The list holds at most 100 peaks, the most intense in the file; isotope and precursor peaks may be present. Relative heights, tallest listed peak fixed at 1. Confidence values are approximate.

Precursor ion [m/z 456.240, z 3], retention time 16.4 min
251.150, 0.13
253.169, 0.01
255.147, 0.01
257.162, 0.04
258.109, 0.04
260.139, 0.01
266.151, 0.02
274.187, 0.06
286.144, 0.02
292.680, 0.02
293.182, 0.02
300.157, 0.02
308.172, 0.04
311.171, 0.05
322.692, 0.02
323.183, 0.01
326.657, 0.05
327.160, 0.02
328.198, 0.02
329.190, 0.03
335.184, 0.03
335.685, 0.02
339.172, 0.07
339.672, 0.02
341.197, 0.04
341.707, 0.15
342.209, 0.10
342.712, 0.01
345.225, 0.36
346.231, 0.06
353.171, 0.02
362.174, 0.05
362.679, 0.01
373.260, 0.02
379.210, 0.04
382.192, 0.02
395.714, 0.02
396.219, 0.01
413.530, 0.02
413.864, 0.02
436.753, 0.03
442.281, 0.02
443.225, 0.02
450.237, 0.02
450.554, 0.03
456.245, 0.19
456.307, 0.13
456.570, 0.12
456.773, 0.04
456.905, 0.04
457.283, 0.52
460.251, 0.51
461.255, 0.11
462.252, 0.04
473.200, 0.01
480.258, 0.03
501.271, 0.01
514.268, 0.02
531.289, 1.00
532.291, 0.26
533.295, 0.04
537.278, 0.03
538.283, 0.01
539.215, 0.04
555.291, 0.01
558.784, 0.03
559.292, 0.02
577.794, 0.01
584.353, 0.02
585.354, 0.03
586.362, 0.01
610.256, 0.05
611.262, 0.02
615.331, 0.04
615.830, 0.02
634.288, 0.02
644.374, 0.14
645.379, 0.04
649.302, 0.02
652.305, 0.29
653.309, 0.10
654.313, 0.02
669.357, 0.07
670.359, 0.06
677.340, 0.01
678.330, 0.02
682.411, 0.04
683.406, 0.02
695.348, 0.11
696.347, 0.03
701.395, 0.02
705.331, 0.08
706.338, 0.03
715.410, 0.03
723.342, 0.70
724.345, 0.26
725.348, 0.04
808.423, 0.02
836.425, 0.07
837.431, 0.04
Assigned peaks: 531.29 y5+, 723.34 b8+, 460.25 y4+, 345.23 y3+, 652.31 b7+, 532.29 y5+ iso1, 724.35 b8+ iso1, 644.37 y6+, 251.15 b2+, 461.26 y4+ iso1, 695.35 a8+, 653.31 b7+ iso1, 705.33 b8-H2O+, 836.43 b9+, 346.23 y3+ iso1, 274.19 y2+, 362.17 b8++, 326.66 b7++, 725.35 b8+ iso2, 533.30 y5+ iso2, 379.21 b4+, 645.38 y6+ iso1, 258.11 int(ADA), 257.16 y2-NH3+, 308.17 b3+, 837.43 b9+ iso1, 696.35 a8+ iso1, 480.26 b5+, 537.28 b6+, 706.34 b8-H2O+ iso1, 558.78 y12++, 715.41 y7+, 443.23 y4-NH3+, 327.16 b7++ iso1, 353.17 b8-H2O++, 322.69 y6++, 266.15 y5++, 328.20 y3-NH3+, 300.16 int(DAL), 654.31 b7+ iso2, 450.24 p-H2O+++, 260.14 b6-H2O++, 538.28 b6+ iso1, 362.68 b8++ iso1
Sequences that fit:
* IHGATGDALADAVR: 0.99
Modifications: none
Molecular formula: C57H95N19O20
Theoretical neutral mass: 1365.7001 Da
Explained intensity: 67%
Backbone bonds with an ion: 11 of 13
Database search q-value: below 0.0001
Protein: UDP-N-acetylmuramate--L-alanine ligase (murC, Q1D0T1)
Position in protein: 402-415
Precursor neutral mass: 1365.698 Da

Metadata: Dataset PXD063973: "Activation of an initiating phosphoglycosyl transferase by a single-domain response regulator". Species of origin: Myxococcus xanthus DK 1622. Proteolysis: trypsin. Which instrument and fragmentation? Orbitrap Exploris 480 and HCD.